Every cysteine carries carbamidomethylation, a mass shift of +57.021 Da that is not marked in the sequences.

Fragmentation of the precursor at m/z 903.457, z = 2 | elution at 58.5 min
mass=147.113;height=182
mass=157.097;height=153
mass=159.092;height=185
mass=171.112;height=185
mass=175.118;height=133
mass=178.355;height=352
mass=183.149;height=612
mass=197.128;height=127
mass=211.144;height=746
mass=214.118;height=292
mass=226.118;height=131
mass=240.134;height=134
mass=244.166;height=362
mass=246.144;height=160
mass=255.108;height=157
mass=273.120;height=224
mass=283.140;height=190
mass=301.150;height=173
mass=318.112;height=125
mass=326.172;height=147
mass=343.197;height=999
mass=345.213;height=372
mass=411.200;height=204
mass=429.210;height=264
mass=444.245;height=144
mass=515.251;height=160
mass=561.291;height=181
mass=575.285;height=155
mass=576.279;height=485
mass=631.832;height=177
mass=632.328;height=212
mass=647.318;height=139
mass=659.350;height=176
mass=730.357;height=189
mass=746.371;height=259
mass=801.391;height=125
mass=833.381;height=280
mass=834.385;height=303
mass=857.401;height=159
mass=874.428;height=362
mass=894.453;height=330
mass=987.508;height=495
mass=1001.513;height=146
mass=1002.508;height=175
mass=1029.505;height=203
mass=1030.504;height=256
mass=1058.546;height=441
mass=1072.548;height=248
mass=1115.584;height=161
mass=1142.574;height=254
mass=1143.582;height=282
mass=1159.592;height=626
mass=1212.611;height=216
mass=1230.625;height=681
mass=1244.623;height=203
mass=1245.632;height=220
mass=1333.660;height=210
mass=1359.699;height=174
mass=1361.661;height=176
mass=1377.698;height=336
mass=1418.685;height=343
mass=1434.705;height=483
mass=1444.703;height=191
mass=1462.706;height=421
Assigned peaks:
147.113 y1
244.166 y2
345.213 y3
561.291 y5
632.328 y6
746.371 y7
874.428 y8
987.508 y9
1058.546 y10
1159.592 y11
1230.625 y12
1377.698 y13
157.097 b1
214.118 b2
301.150 b3
429.210 b4
576.279 b5
647.318 b6
1245.632 b12
857.401 y8-17
1142.574 y11-17
1212.611 y12-18
1359.699 y13-18
283.140 b3-18
411.200 b4-18
730.357 b7-18
801.391 b8-18
894.453 parent-18^2+
255.108 int. GSQ-18
273.120 int. GSQ
1143.582 y11-17 isotope
Best candidate: (carb)-LGSQFATAIQNASETPK - fairly high, 85%
Mods: carbamylation on the N-terminus
Calculated mass: 1804.8955 Da
Matched intensity: 50%
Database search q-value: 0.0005

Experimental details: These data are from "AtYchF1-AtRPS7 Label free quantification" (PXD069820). Derived from Arabidopsis thaliana. Total protein from 11-day-old whole seedlings, chloroform-methanol precipitation, urea lysis, DTT/iodoacetamide, overnight tryptic digestion, C18 desalting; label-free LC-MS/MS on an Orbitrap Fusion Lumos. Proteins were cut into peptides with trypsin. Instrument: Orbitrap Fusion Lumos, HCD.